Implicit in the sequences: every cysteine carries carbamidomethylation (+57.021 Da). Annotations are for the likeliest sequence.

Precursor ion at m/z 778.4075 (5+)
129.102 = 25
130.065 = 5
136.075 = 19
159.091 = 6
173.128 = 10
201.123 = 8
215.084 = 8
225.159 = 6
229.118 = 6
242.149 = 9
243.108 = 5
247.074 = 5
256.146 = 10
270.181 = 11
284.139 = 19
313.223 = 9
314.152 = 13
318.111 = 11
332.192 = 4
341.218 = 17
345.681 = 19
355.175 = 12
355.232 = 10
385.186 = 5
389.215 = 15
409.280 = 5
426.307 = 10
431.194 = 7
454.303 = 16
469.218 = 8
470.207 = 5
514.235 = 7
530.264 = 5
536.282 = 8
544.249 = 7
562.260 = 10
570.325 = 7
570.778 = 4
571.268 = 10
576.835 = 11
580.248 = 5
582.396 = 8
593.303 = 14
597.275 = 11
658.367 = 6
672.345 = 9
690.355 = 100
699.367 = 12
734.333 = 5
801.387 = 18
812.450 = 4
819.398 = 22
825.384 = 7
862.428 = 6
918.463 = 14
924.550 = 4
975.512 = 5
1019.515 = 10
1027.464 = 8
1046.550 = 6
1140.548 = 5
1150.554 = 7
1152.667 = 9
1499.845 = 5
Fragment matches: 332.192 y3, 389.215 y4, 536.282 y5, 593.303 y6, 690.355 y7, 345.681 y7++, 819.398 y8, 918.463 y9, 1019.515 y10, 1150.554 y11, 270.181 b3, 341.218 b4, 454.303 b5, 582.396 b6, 924.550 b10, 1152.667 b12, 576.835 b12++, 658.367 b13++, 1499.845 b15, 801.387 y8-H2O, 129.102 a2, 313.223 a4, 426.307 a5, 173.128 int TV-CO, 201.123 int TV, 229.118 int VE, 242.149 int QI, 243.108 int NQ, 247.074 int DM, 256.146 int PW-CO, 284.139 int PW, 318.111 int DMA, 355.175 int APW, 355.232 int GLAI, 431.194 int IDMA, 469.218 int PWAN, 544.249 int PGFGGQ, 571.268 int PGTSVE, 597.275 int PWANQ, 136.075 imm(Y), 159.091 imm(W)
Assignment: VGLAIKPGTSVEYLAPWANQIDMALVMTVEPGFGGQK (90%)
Molecular formula: C177H279N43O51S2 | Calculated monoisotopic mass: 3887.0002 Da | Precursor error: +0.2 ppm | Bond coverage: 17 of 36 | Source protein: Ribulose-phosphate 3-epimerase (RPE, Q96AT9) | Protein positions: 115-151 | Species: Homo sapiens | Neutral mass: 3887.001 Da

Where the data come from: The sample was obtained from Homo sapiens. The protease here was trypsin. Fragmentation mode: HCD.